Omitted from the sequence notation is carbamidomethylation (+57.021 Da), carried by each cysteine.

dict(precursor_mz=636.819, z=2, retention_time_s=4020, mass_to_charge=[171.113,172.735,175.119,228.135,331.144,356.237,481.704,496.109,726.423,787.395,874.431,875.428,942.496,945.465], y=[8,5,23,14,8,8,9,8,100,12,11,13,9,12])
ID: IGCTDPNGLAVR
Conf.: 0.90
Could also be: none found
Mods: only the fixed ones
Formula: C52H89N17O18S
Theoretical neutral mass: 1271.6292 Da
Share of listed intensity explained: 62%
Backbone bonds with an ion: 4 of 11
From protein: Glyoxalase (DT376_29360, A0A367M398)
Protein positions: 101-112
Precursor neutral mass: 1271.623 Da
Order taken from the database: I1-G2, T4-D5, P6-V11
Ion assignments: y7+ = 726.423, y1+ = 175.119, y9+ = 942.496, b2+ = 171.113, b3+ = 331.144
Further peaks fit a co-eluting peptide: GAVVASPSIDEAR (2+, m/z 636.33): b3+ = 228.135, y7+ = 787.395, y8+ = 874.431, y9+ = 945.465

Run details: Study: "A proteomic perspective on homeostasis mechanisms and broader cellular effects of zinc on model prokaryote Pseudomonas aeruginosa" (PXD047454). Species sampled: Pseudomonas aeruginosa PAO1. The sample: material: cells; medium: M9 minimal medium; time: 16 h (mid-log phase). Enzymatic digestion was performed using trypsin. Instrument for these spectra: Q Exactive.